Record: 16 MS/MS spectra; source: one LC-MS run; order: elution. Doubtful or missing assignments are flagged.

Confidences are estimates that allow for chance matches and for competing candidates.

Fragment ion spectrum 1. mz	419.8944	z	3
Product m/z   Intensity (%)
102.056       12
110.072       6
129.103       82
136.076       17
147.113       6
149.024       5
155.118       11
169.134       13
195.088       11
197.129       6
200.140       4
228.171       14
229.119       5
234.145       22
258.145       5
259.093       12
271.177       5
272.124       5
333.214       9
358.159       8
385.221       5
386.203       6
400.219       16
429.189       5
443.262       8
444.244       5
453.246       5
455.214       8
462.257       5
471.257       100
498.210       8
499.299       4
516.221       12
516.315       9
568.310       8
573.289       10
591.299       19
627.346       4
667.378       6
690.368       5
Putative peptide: KAEAAPVEEVKS, probability 0.99
Mass error: +0.1 ppm; Backbone bonds with an ion: 8 of 11
Identified fragments:
imm. E	102.056
internal PV-CO	169.134
internal PV	197.129
b2	200.140
internal VK	228.171
internal VE	229.119
y2	234.145
internal EE	259.093
internal AEA	272.124
y3	333.214
internal VEE	358.159
b4	400.219
a5	443.262
y4-H2O	444.244
b5-H2O	453.246
internal PVEE	455.214
y4	462.257
b5	471.257
b6	568.310
y5-H2O	573.289
y5	591.299
b7	667.378
y6	690.368

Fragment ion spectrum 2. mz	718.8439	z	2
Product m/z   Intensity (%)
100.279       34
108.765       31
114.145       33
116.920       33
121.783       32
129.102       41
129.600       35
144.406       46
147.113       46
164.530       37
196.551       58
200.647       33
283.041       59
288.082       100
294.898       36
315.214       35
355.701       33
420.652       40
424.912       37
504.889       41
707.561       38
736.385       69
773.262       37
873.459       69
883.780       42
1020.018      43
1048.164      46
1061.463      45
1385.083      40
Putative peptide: GDDIYHFNVQTK, probability 0.90
Mass error: +0.0 ppm; Backbone bonds with an ion: 5 of 11
Identified fragments:
y1-H2O	129.102
y1	147.113
b3	288.082
y6	736.385
y7	873.459
b9	1061.463

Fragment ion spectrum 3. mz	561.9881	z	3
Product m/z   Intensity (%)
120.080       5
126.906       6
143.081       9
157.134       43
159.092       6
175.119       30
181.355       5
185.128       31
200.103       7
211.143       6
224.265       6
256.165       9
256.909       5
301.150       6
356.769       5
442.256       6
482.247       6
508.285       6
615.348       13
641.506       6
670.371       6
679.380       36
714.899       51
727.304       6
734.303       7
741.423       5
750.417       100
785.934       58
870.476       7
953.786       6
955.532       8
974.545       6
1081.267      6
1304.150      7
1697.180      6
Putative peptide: LAAAGATIQELNTVRR, probability 0.90
Mass error: -0.2 ppm; Backbone bonds with an ion: 7 of 15
Identified fragments:
internal AA	143.081
a2	157.134
y1	175.119
b2	185.128
internal AAG	200.103
b3	256.165
internal AGAT	301.150
y8^2	508.285
y10^2	615.348
y12-H2O^2	670.371
y12^2	679.380
y13^2	714.899
y14^2	750.417
y15^2	785.934
y7-NH3	870.476

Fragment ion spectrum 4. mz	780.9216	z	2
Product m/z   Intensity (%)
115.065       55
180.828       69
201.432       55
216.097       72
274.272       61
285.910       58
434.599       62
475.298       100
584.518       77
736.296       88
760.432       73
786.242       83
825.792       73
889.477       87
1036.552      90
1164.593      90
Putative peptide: LPSVQFEVADATKR, probability 0.90
Mass error: -1.4 ppm; Backbone bonds with an ion: 5 of 13
Identified fragments:
y4	475.298
y7	760.432
y8	889.477
y9	1036.552
y10	1164.593

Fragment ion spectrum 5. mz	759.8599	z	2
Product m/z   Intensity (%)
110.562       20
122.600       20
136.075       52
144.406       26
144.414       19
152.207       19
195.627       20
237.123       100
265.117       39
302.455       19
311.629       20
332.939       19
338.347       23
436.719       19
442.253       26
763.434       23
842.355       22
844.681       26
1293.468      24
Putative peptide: TYINGKPDYDYGL, probability 0.60; alternatively another sequence or form, probability 0.40
Identified fragments:
imm. Y	136.075
a2	237.123
b2	265.117
b8-NH3^2	436.719
y7	842.355

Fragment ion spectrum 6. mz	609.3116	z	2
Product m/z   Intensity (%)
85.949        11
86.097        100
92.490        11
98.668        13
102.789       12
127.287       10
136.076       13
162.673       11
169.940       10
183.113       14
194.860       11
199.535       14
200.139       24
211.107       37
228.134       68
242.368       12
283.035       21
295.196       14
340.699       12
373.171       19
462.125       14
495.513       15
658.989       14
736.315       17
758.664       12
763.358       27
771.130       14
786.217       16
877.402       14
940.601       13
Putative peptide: LNINSWVEDK, probability 0.90
Mass error: -0.1 ppm; Backbone bonds with an ion: 3 of 9
Identified fragments:
imm. L/I	86.097
a2	200.139
b2-NH3	211.107
b2	228.134
y3-H2O	373.171
y6	763.358
y7	877.402

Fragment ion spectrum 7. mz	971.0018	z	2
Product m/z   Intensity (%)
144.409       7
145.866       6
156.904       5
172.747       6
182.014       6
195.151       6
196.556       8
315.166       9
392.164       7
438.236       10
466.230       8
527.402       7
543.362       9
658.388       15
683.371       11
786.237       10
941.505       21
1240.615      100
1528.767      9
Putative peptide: GTGVVTSVPSDAPDDIAALR, probability 0.90
Mass error: +2.0 ppm; Backbone bonds with an ion: 5 of 19
Identified fragments:
b4	315.166
y5	543.362
y6	658.388
b8-H2O	683.371
y9	941.505
y12	1240.615

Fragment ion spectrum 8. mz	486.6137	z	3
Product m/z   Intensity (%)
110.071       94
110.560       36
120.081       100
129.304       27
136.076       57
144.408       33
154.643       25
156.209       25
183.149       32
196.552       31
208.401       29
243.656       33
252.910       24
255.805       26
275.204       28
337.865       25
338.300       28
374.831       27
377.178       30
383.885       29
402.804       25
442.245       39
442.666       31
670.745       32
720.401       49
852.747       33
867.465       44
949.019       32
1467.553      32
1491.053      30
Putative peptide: QLLVHFYAPLTR, probability 0.90
Mass error: +0.1 ppm; Backbone bonds with an ion: 3 of 11
Identified fragments:
imm. H	110.071
imm. F	120.081
imm. Y	136.076
y4^2	243.656
b7-H2O^2	442.245
y6	720.401
y7	867.465

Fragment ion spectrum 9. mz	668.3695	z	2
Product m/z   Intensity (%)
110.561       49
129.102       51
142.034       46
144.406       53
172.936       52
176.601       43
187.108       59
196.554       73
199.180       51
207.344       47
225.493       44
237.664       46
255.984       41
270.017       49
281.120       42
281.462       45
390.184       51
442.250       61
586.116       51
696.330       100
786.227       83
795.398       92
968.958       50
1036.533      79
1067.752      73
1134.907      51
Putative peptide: SVLLQVAESAYR, probability 0.90
Mass error: +3.8 ppm; Backbone bonds with an ion: 4 of 11
Identified fragments:
b2	187.108
y6	696.330
y7	795.398
y9	1036.533

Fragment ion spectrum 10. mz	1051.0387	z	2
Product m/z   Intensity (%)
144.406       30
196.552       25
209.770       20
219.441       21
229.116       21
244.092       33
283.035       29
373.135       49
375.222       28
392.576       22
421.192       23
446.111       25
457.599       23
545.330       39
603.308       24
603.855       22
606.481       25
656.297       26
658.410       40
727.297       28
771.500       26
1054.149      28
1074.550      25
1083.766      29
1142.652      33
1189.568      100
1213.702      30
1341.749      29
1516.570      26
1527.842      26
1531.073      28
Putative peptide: SQSSGAGGQGAAGGAWIIGIVEK, probability 0.90
Mass error: +1.4 ppm; Backbone bonds with an ion: 7 of 22
Identified fragments:
b4-NH3	373.135
y3	375.222
y5	545.330
y6	658.410
y7	771.500
y11	1142.652
y12	1213.702
y14	1341.749

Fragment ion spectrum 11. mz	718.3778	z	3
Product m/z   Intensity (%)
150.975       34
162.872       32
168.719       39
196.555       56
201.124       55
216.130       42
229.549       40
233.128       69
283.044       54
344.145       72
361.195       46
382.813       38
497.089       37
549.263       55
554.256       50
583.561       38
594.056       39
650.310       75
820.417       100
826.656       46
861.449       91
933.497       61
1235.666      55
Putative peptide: DTSHLPPLPYVIGLTGGSGSGK, probability 0.90
Mass error: -2.3 ppm; Backbone bonds with an ion: 6 of 21
Identified fragments:
y7	549.263
b5	554.256
y8	650.310
y10	820.417
b8	861.449
y11	933.497

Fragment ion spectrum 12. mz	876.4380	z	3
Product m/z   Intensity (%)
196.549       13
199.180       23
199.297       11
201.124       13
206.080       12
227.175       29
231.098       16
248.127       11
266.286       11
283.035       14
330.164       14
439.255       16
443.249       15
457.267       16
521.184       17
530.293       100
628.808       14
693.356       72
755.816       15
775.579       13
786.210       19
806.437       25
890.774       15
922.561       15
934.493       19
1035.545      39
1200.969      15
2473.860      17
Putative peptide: LITEVTQDGNTFSWTQIYPTNAK, probability 0.90
Mass error: +0.3 ppm; Backbone bonds with an ion: 7 of 22
Identified fragments:
a2	199.180
y2-NH3	201.124
b2	227.175
internal TE	231.098
internal TEV	330.164
b4-H2O	439.255
internal ITEV	443.249
b4	457.267
y5	530.293
y6	693.356
y7	806.437
y8	934.493
y9	1035.545

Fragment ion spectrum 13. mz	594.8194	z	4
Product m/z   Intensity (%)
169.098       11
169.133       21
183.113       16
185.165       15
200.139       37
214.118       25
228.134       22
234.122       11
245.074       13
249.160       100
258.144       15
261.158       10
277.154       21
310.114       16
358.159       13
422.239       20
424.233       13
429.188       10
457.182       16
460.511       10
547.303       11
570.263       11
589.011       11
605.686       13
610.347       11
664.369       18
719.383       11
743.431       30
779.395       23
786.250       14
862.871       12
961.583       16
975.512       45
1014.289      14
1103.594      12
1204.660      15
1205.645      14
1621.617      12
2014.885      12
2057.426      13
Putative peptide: YLVNIDGHFLTKPVDELFQK, probability 0.90
Mass error: -1.7 ppm; Backbone bonds with an ion: 7 of 19
Identified fragments:
a2	249.160
y2-NH3	258.144
b2	277.154
internal DGH	310.114
internal DEL	358.159
y3	422.239
internal DGHF	457.182
y5	664.369
y6	779.395
y8	975.512
y9	1103.594
y10	1204.660

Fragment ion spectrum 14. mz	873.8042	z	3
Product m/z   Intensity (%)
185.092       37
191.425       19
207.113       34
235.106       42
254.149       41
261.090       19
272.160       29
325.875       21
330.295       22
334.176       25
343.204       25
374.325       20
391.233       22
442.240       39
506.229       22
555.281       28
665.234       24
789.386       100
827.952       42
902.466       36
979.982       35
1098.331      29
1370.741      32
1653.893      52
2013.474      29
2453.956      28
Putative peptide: ISAFFAESLPSVGGQIILPHGYSTK, probability 0.90
Mass error: +6.2 ppm; Backbone bonds with an ion: 6 of 24
Identified fragments:
b3-H2O	254.149
b3	272.160
y5	555.281
y7	789.386
y8	902.466
y13	1370.741
y16	1653.893

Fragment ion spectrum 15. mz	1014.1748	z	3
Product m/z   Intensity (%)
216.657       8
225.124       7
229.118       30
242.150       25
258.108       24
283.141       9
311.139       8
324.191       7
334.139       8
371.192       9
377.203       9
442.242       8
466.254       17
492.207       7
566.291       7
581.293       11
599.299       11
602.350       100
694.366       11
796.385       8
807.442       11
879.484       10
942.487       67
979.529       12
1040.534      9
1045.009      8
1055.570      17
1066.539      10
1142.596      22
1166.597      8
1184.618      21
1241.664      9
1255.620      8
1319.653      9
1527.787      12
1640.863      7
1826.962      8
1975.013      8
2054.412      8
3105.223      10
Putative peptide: EVIQEYFGTFGEIETIELPQDPKTEK, probability 0.90
Mass error: +2.0 ppm; Backbone bonds with an ion: 10 of 25
Identified fragments:
b2	229.118
internal IQ	242.150
internal QE	258.108
internal YF-CO	283.141
internal YF	311.139
b3-H2O	324.191
internal FGE	334.139
internal IQE	371.192
y3	377.203
internal PQDPK	566.291
b5-H2O	581.293
b5	599.299
y5	602.350
y8	942.487
y9	1055.570
y19^2	1066.539
y10-H2O	1166.597
y10	1184.618
y13	1527.787
y14	1640.863

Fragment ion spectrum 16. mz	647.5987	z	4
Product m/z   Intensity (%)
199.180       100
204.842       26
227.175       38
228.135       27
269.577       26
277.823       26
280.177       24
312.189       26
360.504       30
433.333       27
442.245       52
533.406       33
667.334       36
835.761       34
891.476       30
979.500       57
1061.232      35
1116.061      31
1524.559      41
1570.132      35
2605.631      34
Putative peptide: LLIDTAHSMGIMVLLDVVHSHASK, probability 0.60; alternatively another sequence or form, probability 0.40
Identified fragments:
a2	199.180
b2	227.175
y4	442.245
y9	979.500
y21-NH3^2	1116.061

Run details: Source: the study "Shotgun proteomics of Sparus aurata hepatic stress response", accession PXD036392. The sample analysed here came from Sparus aurata. Recorded for this sample: material: liver; trial: overcrowding; time: 54 days. The proteins were cleaved with trypsin. These spectra were measured on Q Exactive.